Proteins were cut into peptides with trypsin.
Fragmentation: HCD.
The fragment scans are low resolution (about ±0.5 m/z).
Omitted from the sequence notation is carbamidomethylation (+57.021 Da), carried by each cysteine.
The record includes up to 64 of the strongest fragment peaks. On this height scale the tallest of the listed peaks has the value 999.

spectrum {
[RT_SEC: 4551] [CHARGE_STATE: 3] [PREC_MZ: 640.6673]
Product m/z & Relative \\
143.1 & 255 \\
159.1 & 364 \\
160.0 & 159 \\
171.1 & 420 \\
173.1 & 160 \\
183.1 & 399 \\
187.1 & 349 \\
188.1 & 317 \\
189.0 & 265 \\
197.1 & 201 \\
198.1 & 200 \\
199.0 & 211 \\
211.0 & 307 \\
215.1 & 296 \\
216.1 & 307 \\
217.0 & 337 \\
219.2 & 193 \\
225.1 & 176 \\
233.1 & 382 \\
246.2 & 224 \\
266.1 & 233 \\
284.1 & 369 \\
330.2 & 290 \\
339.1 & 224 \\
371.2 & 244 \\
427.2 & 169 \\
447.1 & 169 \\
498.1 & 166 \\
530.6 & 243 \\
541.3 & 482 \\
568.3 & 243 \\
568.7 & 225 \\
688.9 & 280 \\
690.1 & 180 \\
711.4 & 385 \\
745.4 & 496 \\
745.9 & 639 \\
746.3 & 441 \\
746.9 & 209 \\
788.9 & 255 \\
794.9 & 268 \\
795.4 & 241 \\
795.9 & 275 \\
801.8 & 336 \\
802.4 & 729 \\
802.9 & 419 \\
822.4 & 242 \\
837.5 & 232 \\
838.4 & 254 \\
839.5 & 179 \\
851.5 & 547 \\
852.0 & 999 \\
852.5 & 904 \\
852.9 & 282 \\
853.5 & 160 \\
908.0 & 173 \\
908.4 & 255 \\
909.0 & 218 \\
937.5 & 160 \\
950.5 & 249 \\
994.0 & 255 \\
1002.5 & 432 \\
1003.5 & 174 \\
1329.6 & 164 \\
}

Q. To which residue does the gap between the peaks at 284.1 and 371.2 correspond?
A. The gap is 87.1, which matches serine (S), residue mass 87.0.

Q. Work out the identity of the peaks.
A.
m/z 284.1: y2
m/z 371.2: y3
m/z 541.3: y5
m/z 711.4: y7
m/z 1002.5: y9
m/z 1329.6: y12
m/z 788.9: y14++
m/z 216.1: b2
m/z 266.1: y2-H2O
m/z 822.4: y8-NH3
m/z 199.0: b2-NH3
m/z 1003.5: y9 isotope

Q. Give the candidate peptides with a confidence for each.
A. {"NTEFVVDLYQAVGLSHK": "99%"}